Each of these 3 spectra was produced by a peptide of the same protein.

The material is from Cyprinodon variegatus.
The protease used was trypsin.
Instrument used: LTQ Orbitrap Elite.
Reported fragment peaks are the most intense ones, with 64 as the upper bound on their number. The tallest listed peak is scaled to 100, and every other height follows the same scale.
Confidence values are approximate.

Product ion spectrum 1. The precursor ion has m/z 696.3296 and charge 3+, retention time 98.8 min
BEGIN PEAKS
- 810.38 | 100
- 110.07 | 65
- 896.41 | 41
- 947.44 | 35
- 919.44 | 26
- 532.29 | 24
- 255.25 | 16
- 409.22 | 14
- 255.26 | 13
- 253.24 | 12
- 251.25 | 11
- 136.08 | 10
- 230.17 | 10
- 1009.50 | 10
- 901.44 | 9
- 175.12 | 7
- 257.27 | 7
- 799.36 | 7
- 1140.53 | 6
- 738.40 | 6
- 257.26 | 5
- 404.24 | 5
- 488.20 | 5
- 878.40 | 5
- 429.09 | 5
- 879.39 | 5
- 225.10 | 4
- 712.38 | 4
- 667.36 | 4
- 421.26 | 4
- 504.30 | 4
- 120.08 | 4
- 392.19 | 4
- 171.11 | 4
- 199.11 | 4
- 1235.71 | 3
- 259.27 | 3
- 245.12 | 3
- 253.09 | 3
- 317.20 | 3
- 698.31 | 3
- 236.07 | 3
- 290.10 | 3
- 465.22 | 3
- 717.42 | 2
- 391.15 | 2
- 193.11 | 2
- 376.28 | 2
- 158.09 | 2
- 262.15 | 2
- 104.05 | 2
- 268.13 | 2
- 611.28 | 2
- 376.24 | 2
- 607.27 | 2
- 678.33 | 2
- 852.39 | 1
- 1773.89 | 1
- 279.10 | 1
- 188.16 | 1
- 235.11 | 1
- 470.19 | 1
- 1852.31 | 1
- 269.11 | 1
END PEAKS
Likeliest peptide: [TMT6plex]-SSQYDHMLPTSSDFSR (almost certain, 99%)
Peak labels: 104.05 = immonium M; 110.07 = immonium H; 120.08 = immonium F; 136.08 = immonium Y; 158.09 = y_1-NH3; 171.11 = int PT-CO; 175.12 = y_1; 199.11 = int PT; 225.10 = int DH-CO; 230.17 = intact tag; 235.11 = int FS; 245.12 = y_2-NH3; 253.09 = int DH; 262.15 = y_2; 269.11 = int HM; 279.10 = int YD; 290.10 = int SSD; 317.20 = b_1; 376.24 = a_2; 391.15 = int TSSD; 392.19 = y_3-NH3; 404.24 = b_2; 409.22 = y_3; 465.22 = b_6-H2O++; 488.20 = int PTSSD; 504.30 = a_3; 532.29 = b_3; 611.28 = y_5; 678.33 = b_4-NH3; 698.31 = y_6; 799.36 = y_7; 810.38 = b_5; 878.40 = y_8-H2O; 879.39 = y_8-NH3; 896.41 = y_8; 919.44 = a_6; 947.44 = b_6; 1009.50 = y_9; 1140.53 = y_10

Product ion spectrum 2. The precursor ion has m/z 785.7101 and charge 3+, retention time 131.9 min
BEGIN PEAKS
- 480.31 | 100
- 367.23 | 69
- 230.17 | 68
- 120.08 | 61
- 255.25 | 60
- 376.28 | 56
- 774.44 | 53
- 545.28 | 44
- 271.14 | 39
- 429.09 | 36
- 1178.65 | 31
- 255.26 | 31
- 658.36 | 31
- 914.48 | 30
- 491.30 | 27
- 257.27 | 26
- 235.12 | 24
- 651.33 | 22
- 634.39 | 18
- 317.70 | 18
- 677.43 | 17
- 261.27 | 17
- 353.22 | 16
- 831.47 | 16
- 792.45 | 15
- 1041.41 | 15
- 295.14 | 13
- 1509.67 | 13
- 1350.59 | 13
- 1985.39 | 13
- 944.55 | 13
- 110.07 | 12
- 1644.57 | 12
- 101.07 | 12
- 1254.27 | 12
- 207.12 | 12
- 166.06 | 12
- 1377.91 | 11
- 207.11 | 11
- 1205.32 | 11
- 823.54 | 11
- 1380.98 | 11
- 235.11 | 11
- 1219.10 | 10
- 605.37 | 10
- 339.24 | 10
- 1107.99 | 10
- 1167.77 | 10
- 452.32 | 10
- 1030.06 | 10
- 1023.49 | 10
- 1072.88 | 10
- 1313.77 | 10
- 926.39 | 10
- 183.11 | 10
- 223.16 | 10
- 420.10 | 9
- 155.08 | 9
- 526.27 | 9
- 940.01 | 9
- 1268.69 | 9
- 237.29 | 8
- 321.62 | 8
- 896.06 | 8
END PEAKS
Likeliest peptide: [TMT6plex]-HIPGASFFDIDDC[Carbamidomethyl]C[Carbamidomethyl]DK[TMT6plex] (almost certain, 99%)
Peak labels: 110.07 = immonium H; 120.08 = immonium F; 230.17 = intact tag; 317.70 = b_4++; 339.24 = a_1; 353.22 = b_5++; 367.23 = b_1; 376.28 = y_1; 452.32 = a_2; 480.31 = b_2; 491.30 = y_2; 634.39 = b_4; 651.33 = y_3; 774.44 = b_6-H2O; 792.45 = b_6; 926.39 = y_5; 1041.41 = y_6

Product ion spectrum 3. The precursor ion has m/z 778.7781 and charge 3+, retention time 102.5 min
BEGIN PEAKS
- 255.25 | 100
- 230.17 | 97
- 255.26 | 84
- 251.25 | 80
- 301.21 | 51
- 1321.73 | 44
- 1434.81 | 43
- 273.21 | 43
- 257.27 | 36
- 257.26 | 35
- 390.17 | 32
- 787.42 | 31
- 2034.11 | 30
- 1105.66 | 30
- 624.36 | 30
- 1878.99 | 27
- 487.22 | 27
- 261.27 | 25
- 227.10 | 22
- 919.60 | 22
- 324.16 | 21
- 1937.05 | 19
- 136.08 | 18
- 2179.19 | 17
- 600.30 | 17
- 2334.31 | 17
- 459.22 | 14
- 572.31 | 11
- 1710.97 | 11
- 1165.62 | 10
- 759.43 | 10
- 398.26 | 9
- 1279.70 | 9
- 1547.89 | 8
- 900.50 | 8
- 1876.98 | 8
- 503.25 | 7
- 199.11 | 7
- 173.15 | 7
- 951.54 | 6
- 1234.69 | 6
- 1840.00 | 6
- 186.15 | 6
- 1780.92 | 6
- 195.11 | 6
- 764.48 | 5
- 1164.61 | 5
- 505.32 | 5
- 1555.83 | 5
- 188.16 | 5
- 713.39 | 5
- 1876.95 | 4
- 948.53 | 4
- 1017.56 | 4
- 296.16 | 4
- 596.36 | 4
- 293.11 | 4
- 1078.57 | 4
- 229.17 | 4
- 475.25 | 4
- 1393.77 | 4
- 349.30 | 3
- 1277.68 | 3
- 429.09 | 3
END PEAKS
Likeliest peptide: [TMT6plex]-APPEYIISEGEGK[TMT6plex]K[TMT6plex]E (almost certain, 99%)
Peak labels: 136.08 = immonium Y; 230.17 = intact tag; 273.21 = a_1; 301.21 = b_1; 324.16 = int PPE; 390.17 = int PEY; 398.26 = b_2; 487.22 = int PPEY; 503.25 = int PEYI; 505.32 = y_2; 596.36 = a_4; 600.30 = int PPEYI; 624.36 = b_4; 713.39 = int PPEYII; 759.43 = a_5; 787.42 = b_5; 900.50 = b_6; 919.60 = y_4; 1017.56 = y_14++; 1105.66 = y_6; 1234.69 = y_7; 1321.73 = y_8; 1434.81 = y_9; 1547.89 = y_10; 1710.97 = y_11; 1840.00 = y_12; 1937.05 = y_13; 2034.11 = y_14; 2334.31 = prec

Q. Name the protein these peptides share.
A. Sulfurtransferase (A0A3Q2FFJ3).

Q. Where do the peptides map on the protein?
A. HIPGASFFDIDDCCDK (51-66), SSQYDHMLPTSSDFSR (67-82), APPEYIISEGEGKKE (281-295).

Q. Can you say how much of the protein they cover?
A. Out of 295 residues, 47; that is 16%.